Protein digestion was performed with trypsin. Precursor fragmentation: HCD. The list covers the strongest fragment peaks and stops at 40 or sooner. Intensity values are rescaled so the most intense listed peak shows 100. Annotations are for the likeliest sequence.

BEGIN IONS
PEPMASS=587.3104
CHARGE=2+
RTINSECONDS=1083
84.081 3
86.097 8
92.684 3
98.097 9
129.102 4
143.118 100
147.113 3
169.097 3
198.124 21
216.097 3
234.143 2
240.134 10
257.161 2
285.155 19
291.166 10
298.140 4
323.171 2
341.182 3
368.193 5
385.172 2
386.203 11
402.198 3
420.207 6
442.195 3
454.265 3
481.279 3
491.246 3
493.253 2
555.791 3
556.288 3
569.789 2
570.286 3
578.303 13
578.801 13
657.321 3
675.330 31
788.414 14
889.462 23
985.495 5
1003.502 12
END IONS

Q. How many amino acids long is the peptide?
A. Its length is 11 residues.

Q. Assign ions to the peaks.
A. 147.11 [y1] | 234.14 [y2] | 291.17 [y3] | 420.21 [y4] | 491.25 [y5] | 675.33 [y7] | 788.41 [y8] | 889.46 [y9] | 1003.50 [y10] | 285.16 [b2] | 386.20 [b3] | 129.10 [y1-H2O] | 402.20 [y4-H2O] | 570.29 [y6-H2O] | 657.32 [y7-H2O] | 985.50 [y10-H2O] | 493.25 [y10-H2O++] | 368.19 [b3-H2O] | 481.28 [b4-H2O] | 143.12 [a1] | 257.16 [a2] | 578.30 [precursor-H2O++] | 169.10 [internal PA] | 216.10 [internal NT] | 298.14 [internal PAE] | 385.17 [internal SPAE] | 442.20 [internal PAEGS] | 84.08 [imm. K-NH3] | 86.10 [imm. L/I] | 578.80 [precursor-H2O++ isotope]

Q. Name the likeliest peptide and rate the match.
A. (+57.02)-LNTLSPAEGSK
Match probability: 85%
Lower-ranked matches: none of these (prob. 15%)

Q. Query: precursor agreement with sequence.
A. Using the theoretical m/z of 587.3091, one obtains an error of +2.2 ppm.